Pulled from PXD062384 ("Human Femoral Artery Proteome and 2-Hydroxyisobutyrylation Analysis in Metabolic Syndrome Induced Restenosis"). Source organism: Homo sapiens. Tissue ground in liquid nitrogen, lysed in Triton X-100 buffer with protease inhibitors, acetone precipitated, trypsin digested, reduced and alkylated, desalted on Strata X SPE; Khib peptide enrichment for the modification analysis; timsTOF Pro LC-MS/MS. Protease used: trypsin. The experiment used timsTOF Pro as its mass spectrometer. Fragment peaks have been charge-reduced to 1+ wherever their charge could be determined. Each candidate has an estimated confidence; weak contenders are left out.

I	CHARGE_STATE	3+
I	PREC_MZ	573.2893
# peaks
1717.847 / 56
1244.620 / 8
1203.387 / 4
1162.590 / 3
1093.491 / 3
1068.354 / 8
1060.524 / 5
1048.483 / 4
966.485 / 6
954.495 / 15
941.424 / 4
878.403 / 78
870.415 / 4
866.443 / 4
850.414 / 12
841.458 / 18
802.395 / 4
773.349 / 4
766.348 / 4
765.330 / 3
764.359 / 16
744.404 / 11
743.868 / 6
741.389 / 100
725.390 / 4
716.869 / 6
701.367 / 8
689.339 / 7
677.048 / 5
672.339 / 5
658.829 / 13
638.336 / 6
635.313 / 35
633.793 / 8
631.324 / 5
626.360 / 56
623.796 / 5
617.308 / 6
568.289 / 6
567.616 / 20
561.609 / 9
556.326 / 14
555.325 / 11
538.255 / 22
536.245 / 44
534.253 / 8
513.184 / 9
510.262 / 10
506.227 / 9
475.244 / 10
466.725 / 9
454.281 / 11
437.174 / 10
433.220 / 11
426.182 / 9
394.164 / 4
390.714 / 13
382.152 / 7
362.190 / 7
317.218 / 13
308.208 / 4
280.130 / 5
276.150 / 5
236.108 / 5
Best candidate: [Delta:H(2)C(2)]-DGTHVVENVDATHIGK - 70%
Observed mass: 1716.846 Da
Annotated peaks: y3 (317.218); y7-H2O(2+) (362.190); b4 (437.174); y4 (454.281); b5 (536.245); y5 (555.325); precursor-NH3(3+) (567.616); b6-H2O (617.308); b12-H2O(2+) (623.796); y6 (626.360); b6 (635.313); y13-NH3(2+) (701.367); y7 (741.389); b7 (764.359); b8 (878.403); y9 (954.495); precursor (1717.847)